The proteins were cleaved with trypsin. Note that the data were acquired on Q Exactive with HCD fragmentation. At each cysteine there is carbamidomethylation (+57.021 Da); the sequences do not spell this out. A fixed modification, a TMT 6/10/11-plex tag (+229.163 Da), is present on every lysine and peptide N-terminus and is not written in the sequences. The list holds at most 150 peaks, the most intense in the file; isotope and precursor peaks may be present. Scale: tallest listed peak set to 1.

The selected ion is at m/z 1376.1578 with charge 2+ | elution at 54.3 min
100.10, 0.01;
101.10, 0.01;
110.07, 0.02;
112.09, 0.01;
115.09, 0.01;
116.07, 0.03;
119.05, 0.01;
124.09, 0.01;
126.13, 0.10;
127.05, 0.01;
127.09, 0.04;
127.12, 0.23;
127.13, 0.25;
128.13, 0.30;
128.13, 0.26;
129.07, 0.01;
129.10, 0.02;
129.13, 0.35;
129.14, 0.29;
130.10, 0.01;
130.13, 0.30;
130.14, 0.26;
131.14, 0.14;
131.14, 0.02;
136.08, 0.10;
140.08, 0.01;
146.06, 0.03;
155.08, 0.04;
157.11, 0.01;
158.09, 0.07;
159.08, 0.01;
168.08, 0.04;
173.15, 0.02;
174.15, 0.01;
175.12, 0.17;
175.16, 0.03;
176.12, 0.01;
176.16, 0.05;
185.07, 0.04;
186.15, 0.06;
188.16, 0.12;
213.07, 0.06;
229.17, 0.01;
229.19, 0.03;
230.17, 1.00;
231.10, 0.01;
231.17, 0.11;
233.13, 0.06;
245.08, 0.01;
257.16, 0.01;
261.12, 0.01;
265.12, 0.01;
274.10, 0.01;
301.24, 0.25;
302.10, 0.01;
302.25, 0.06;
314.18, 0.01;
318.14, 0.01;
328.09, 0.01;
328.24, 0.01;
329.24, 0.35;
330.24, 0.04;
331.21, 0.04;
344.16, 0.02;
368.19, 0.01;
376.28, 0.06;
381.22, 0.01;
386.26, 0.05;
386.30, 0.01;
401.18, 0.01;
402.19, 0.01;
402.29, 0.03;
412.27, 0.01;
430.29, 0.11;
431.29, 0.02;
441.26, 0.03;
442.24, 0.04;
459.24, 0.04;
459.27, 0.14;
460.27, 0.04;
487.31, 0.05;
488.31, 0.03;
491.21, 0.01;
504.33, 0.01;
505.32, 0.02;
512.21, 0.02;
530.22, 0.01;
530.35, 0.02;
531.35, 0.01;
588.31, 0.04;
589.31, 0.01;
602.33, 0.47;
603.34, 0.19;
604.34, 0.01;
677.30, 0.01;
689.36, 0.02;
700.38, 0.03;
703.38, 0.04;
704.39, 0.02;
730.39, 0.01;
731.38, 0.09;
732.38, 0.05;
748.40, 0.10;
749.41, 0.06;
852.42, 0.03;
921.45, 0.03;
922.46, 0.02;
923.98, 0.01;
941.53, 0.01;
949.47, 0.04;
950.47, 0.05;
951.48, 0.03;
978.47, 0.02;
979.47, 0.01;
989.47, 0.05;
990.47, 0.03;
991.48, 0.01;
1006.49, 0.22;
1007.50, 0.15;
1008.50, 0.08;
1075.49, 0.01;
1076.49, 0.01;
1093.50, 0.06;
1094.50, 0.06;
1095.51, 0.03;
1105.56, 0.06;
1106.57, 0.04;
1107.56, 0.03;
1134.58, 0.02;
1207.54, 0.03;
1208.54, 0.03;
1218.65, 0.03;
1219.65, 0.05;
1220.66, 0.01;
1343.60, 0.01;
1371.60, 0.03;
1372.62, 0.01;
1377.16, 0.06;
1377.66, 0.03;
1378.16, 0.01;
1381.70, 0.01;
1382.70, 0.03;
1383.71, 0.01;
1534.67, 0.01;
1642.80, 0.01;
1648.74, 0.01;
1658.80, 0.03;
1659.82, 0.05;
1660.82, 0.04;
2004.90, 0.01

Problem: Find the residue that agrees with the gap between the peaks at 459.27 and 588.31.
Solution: With a residue mass of 129.04, glutamate (E) matches the gap of 129.04.

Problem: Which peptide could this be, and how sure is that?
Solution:
* VTGDEW[Trp->Kynurenin]GDNYYLVGPYTEQGVR (90%)

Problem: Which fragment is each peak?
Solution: 112.09 -> R-17 immonium, 126.13 -> reporter ion, 127.09 -> internal-GP-28, 127.12 -> reporter ion, 127.13 -> reporter ion, 128.13 -> reporter ion, 128.13 -> reporter ion, 129.13 -> reporter ion, 129.14 -> reporter ion, 130.13 -> reporter ion, 130.14 -> reporter ion, 131.14 -> reporter ion, 131.14 -> reporter ion, 136.08 -> Y immonium, 155.08 -> internal-GP, 157.11 -> y1-18, 158.09 -> y1-17, 159.08 -> internal-TG, 175.12 -> y1, 176.12 -> y1 isotope, 230.17 -> cleaved tag, 231.10 -> internal-TE, 231.17 -> cleaved tag isotope, 233.13 -> internal-PY-28, 245.08 -> internal-DE, 257.16 -> y2-17, 261.12 -> internal-PY, 265.12 -> internal-YT, 274.10 -> internal-TGD, 301.24 -> a1, 302.10 -> internal-GDE, 302.25 -> a1 isotope, 314.18 -> y3-17, 318.14 -> internal-GPY, 329.24 -> b1, 330.24 -> b1 isotope, 331.21 -> y3, 402.29 -> a2, 412.27 -> b2-18, 430.29 -> b2, 431.29 -> b2 isotope, 441.26 -> y4-18, 442.24 -> y4-17, 459.27 -> y4, 460.27 -> y4 isotope, 487.31 -> b3, 488.31 -> b3 isotope, 491.21 -> internal-PYTE, 588.31 -> y5, 589.31 -> y5 isotope, 602.33 -> b4, 603.34 -> b4 isotope, 604.34 -> b4 2nd isotope, 689.36 -> y6, 703.38 -> a5, 704.39 -> a5 isotope, 731.38 -> b5, 732.38 -> b5 isotope, 852.42 -> y7, 921.45 -> b6, 922.46 -> b6 isotope, 949.47 -> y8, 950.47 -> a7, 951.48 -> a7 isotope, 978.47 -> b7, 979.47 -> b7 isotope, 989.47 -> y9-17, 990.47 -> y9-17 isotope, 991.48 -> y9-17 2nd isotope, 1006.49 -> y9, 1007.50 -> y9 isotope, 1008.50 -> y9 2nd isotope, 1075.49 -> y18^2+, 1093.50 -> b8, 1094.50 -> b8 isotope, 1095.51 -> b8 2nd isotope, 1105.56 -> y10, 1106.57 -> y10 isotope, 1107.56 -> y10 2nd isotope, 1207.54 -> b9, 1208.54 -> b9 isotope, 1218.65 -> y11, 1219.65 -> y11 isotope, 1220.66 -> y11 2nd isotope, 1381.70 -> y12, 1658.80 -> y14